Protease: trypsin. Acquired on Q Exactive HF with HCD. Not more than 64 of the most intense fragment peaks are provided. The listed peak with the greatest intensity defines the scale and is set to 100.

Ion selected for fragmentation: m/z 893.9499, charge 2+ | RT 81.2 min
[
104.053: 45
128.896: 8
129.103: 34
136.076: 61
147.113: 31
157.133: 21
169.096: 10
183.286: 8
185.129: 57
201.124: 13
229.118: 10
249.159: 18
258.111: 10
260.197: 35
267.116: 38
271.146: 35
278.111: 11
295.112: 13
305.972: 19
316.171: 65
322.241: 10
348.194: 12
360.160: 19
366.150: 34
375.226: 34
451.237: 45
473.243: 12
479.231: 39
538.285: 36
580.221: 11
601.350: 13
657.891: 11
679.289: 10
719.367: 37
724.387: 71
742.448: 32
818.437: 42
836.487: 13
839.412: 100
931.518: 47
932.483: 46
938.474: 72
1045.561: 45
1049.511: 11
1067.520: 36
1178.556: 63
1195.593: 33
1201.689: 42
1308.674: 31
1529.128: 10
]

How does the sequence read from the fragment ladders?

The precursor appears at m/z 893.9499 with charge 2+; its neutral mass is 1785.885 Da.

y series, C-terminal end first, starting from the mass of water plus a proton (19.018):
y1 147.113: +128.095 = K
y2 260.197: +113.084 = L/I
y3 375.226: +115.029 = D
y4 538.285: +163.059 = Y
y6 724.387: +186.102 = a gap consistent with S + V
y7 839.412: +115.025 = D
y8 938.474: +99.062 = V
y9 1067.520: +129.046 = E
y10 1195.593: +128.073 = Q
y11 1308.674: +113.081 = L/I
Subtracting the last y ion from MH+: 478.22 = unidentified residues

Take a proton (1.007) as the start and read the b series from the N-terminus:
b2 185.129: +184.122 = a gap consistent with A + L/I
b3 316.171: +131.042 = M
b4 479.231: +163.060 = Y

Sequence with mass gaps: [gap 184.122]MYLQEVD[gap 186.102]YDLK. L = Leu or Ile.

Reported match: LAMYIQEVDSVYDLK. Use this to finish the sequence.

184.122 = LA (calculated 184.121)
186.102 = SV (calculated 186.100)
Peptide mass: 1785.886 Da (calculated).

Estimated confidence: confident
Fragment ions: {"104.05": "imm. M", "129.10": "y1-H2O", "136.08": "imm. Y", "147.11": "y1", "157.13": "a2", "185.13": "b2", "201.12": "int(EV-CO)", "229.12": "int(EV)", "260.20": "y2", "267.12": "int(MY-CO)", "295.11": "int(MY)", "316.17": "b3", "366.15": "int(AMY)", "375.23": "y3", "451.24": "a4", "479.23": "b4", "538.29": "y4", "724.39": "y6", "839.41": "y7", "938.47": "y8", "1049.51": "y9-H2O", "1067.52": "y9", "1178.56": "y10-NH3", "1195.59": "y10", "1308.67": "y11"}